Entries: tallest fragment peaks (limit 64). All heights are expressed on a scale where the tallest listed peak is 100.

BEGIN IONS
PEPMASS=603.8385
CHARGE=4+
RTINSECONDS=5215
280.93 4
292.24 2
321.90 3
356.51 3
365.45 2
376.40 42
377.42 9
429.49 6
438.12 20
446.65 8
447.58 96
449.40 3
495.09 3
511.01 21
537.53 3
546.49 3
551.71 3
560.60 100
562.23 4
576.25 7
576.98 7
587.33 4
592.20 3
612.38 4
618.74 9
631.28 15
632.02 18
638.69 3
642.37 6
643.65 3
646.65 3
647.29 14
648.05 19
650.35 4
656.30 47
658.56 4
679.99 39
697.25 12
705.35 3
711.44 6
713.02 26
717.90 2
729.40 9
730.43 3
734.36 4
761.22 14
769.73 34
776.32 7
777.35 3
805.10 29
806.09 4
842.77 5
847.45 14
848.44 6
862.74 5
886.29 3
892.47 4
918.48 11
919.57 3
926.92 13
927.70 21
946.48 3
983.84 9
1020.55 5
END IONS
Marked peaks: 376.40 = y1 +K(tmt), 447.58 = y2 +A, 560.60 = y3 +I, 697.25 = y11^2, 761.22 = y12^2 +Q, 842.77 = y13^2 +Y, 886.29 = y14^2 +S, 642.37 = b4, 729.40 = b5 +S, 892.47 = b6 +Y, 1020.55 = b7 +Q, 511.01 = b7^2, 631.28 = b10^2 +VAA, 713.02 = b11^2 +Y, 769.73 = b12^2 +L, 805.10 = b13^2 +A, 926.92 = b15^2 +DE, 983.84 = b16^2 +I, 377.42 = y1+i, 730.43 = b5+i
First choice: (tmt)-VQNASYQVAAYLADEIAK(tmt)
Estimated confidence: 0.99
Not ruled out: none
Theoretical neutral mass: 2411.3102 Da
Precursor mass error: +6.1 ppm
Share of listed intensity explained: 57%
Cleavages seen: 11 of 17
Precursor neutral mass: 2411.325 Da
Residues whose order the peaks leave open: V1-A4, V8-A10, D14-E15

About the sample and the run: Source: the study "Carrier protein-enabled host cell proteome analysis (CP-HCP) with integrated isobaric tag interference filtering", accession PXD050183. Sample species: Escherichia coli. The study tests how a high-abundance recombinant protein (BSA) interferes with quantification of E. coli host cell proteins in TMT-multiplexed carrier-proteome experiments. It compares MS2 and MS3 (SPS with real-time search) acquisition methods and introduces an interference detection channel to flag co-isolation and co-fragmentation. Protease used: trypsin. The fragmentation method was CID, and the measurements were made on Orbitrap Fusion. Fragments were measured at unit resolution, so match them within 0.5 m/z.